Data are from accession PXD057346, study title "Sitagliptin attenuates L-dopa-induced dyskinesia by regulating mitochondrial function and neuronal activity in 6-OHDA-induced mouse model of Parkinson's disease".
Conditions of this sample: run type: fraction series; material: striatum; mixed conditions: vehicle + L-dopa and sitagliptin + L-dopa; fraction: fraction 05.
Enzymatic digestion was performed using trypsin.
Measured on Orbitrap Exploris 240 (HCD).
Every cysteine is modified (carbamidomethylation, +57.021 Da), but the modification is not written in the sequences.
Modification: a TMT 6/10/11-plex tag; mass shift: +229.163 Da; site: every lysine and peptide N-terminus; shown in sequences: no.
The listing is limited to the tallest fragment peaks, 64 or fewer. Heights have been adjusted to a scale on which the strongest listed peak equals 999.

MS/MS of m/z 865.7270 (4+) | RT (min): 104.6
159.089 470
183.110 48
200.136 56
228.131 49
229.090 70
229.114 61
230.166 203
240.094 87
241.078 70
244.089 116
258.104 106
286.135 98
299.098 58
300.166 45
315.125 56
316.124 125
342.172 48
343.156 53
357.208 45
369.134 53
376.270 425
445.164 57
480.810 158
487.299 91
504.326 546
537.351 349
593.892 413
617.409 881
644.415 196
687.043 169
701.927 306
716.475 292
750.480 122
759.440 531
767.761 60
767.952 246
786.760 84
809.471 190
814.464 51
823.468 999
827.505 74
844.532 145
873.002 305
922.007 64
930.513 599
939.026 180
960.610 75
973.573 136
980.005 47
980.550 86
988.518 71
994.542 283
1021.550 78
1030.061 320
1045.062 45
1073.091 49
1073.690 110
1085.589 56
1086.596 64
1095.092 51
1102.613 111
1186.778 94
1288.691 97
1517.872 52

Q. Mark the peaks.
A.
376.270 → y1
504.326 → y2
617.409 → y3
716.475 → y4
844.532 → y5
973.573 → y6
1102.613 → y7
1288.691 → y8
750.480 → b2
960.610 → b4
480.810 → b4++
1073.690 → b5
537.351 → b5++
1186.778 → b6
593.892 → b6++
644.415 → b7++
701.927 → b8++
1517.872 → b9
759.440 → b9++
823.468 → b10++
873.002 → b11++
930.513 → b12++
994.542 → b13++
1030.061 → b14++
1086.596 → b15++
827.505 → y5-NH3
1085.589 → y7-NH3
814.464 → b10-H2O++
922.007 → b12-NH3++
1021.550 → b14-NH3++
200.136 → QV-CO internal
228.131 → QV internal
240.094 → EQ-H2O internal
244.089 → DQ internal
258.104 → EQ internal
300.166 → LW internal
315.125 → DQA internal
316.124 → WE internal
343.156 → DQV internal
445.164 → WEE internal
159.089 → W immonium
230.166 → intact tag

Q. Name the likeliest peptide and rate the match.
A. YKPIILTDDQVDQALWEEQVLQK
ID confidence: 99%

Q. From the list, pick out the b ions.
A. b2, b4, b5, b6, b7, b8, b9, b10, b11, b12, b13, b14 and b15.

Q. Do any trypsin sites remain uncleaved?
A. None present.